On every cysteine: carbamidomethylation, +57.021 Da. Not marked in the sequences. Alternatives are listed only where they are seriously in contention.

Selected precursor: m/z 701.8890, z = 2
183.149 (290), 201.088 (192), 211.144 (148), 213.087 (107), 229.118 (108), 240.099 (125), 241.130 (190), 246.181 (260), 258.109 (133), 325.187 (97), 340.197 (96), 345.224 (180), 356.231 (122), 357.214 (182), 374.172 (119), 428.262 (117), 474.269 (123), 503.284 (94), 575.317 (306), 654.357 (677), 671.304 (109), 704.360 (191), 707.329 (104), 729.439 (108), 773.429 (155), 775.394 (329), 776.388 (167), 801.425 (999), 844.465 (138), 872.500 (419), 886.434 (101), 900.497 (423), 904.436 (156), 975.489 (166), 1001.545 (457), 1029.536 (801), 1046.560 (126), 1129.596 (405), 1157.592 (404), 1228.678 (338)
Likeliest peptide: TRVAPEFVEQVK
Estimated probability: 99%
Other possibilities: none close
Modified residues: none
Formula: C63H103N17O19
Mass error: +1.3 ppm
Bonds covered: 7 of 11
Organism: Leishmania mexicana
Order not fixed by the main ion series: T1-V3, P5-E6, V11-K12
Peak annotations:
int. VE: 229.118
int. EQ-H2O: 240.099
b2-NH3+: 241.130
y2+: 246.181
int. EQ: 258.109
b3-NH3+: 340.197
y3-H2O+: 356.231
y3-NH3+: 357.214
int. PEF: 374.172
b4+: 428.262
y4+: 503.284
b6+: 654.357
a7+: 773.429
b7+: 801.425
a8+: 872.500
b8+: 900.497
a9+: 1001.545
b9+: 1029.536
y9+: 1046.560
a10+: 1129.596
b10+: 1157.592

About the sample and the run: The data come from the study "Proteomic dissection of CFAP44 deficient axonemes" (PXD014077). Sampled organism(s): Leishmania mexicana MHOM/GT/2001/U1103. Sample conditions: strain: MHOM/GT/2001/U1103 Cas9 T7; material: flagellar skeletons (axonemes) of promastigotes; genotype: parental (Cas9 T7); extract: detergent- and salt-insoluble flagellar skeleton fraction. Digested with trypsin. Which instrument and fragmentation? Q Exactive and HCD.